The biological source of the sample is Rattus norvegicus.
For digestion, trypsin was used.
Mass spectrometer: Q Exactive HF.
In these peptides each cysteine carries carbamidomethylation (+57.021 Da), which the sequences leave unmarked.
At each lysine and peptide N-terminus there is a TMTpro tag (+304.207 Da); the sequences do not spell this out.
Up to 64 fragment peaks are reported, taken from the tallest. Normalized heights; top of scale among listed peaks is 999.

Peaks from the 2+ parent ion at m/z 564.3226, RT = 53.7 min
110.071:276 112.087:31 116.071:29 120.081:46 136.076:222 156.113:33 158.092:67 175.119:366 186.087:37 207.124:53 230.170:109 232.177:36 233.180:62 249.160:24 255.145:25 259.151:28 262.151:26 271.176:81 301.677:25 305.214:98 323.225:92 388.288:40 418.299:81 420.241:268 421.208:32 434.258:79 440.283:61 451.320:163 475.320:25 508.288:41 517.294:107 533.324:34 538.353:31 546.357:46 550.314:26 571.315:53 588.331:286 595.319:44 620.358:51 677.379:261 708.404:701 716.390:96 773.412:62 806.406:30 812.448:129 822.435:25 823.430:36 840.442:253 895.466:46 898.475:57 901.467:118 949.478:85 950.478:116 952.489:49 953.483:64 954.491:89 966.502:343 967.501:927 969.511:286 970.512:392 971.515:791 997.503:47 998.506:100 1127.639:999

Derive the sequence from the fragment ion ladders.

Converting the precursor at m/z 564.3226 (2+) to neutral mass gives 1126.631 Da.

We read the y series from the C-terminus, starting from water plus a proton (19.018):
y1 175.119: +156.101 = R
y ion 508.288: +333.169 = a gap of unknown composition
y ion 595.319: +87.031 = S
y ion 708.404: +113.085 = L/I
Last y ion to MH+: 419.23 = D with the terminal +304.21

The b series goes from the N-terminus, and its starting value is a proton (1.007):
b1 420.241: +419.234 = D with the terminal +304.21
b2 533.324: +113.083 = L/I
b3 620.358: +87.034 = S
b4 677.379: +57.021 = G
b5 840.442: +163.063 = Y
MH+ - H2O - last b ion: 269.19 = a gap that fits L/I + R (order open)

Across the two ladders, b 840.442 to the complement of y 175.119: 113.08 = L/I

The peptide comes out as DLSGYIR, calculated mass 1126.631 Da. Caveat: nothing in these steps tells L from I.

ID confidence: near certain
Explained peaks: 175.12 [y1], 508.29 [y4], 595.32 [y5], 708.40 [y6], 420.24 [b1], 533.32 [b2], 620.36 [b3], 677.38 [b4], 840.44 [b5], 158.09 [y1-NH3], 271.18 [y2-NH3], 822.44 [b5-H2O], 812.45 [a5], 1127.64 [precursor], 421.21 [int LSGY], 112.09 [Imm-R-NH3], 136.08 [Imm-Y], 305.21 [tag ion]